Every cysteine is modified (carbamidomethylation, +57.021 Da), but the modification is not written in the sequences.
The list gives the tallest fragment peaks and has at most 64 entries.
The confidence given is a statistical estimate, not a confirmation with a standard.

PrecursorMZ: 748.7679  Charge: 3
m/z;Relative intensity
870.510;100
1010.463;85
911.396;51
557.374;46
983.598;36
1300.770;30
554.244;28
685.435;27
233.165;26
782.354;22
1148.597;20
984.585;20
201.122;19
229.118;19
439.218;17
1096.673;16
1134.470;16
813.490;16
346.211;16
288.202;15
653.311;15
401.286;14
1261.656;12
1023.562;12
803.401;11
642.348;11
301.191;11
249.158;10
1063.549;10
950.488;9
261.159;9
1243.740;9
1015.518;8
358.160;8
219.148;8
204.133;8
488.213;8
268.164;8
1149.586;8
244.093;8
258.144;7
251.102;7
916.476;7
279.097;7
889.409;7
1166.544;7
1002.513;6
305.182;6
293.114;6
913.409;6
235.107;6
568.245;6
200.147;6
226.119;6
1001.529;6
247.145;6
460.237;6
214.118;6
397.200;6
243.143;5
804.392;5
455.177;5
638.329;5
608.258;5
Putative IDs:
  VVFLNENKGFILGQQGVILR, probability 99%
Precursor mass error: +1.3 ppm; Cleavages seen: 12 of 19; Order taken from the database: L4-K8, G16-V17, L19-R20
Peak labels: {"y2": 288.202, "b3": 346.211, "y3": 401.286, "y5": 557.374, "y6": 685.435, "y7": 813.490, "y8": 870.510, "y9": 983.598, "b9": 1001.529, "y18²⁺": 1023.562, "y10": 1096.673, "b10": 1148.597, "y11": 1243.740, "y12": 1300.770}

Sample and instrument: Species in the dataset: Synechococcus sp. and Picosynechococcus sp. PCC 7002. APEX2 proximity labelling was used to map the thylakoid lumen proteome of the cyanobacterium Synechococcus sp. PCC 7002. Biotinylated proteins from cells expressing lumen-targeted PsbU-APEX2 were compared with those from cells expressing cytoplasmic GFP-APEX2 (two independent samples each) by label-free proteomics. Sample details: strain: PCC 7002; material: cells; medium: A+ medium, 37 °C, continuous light; treatment: biotin-phenol 2.5 mM 30 min then H2O2 10 mM 1 min (APEX2 labelling); extract: streptavidin enrichment of biotinylated proteins, on-bead trypsin digest. The protein sample was treated with trypsin for digestion. Analysis was carried out on Q Exactive HF-X. Fragments with a clear isotope pattern were recalculated as singly charged ions.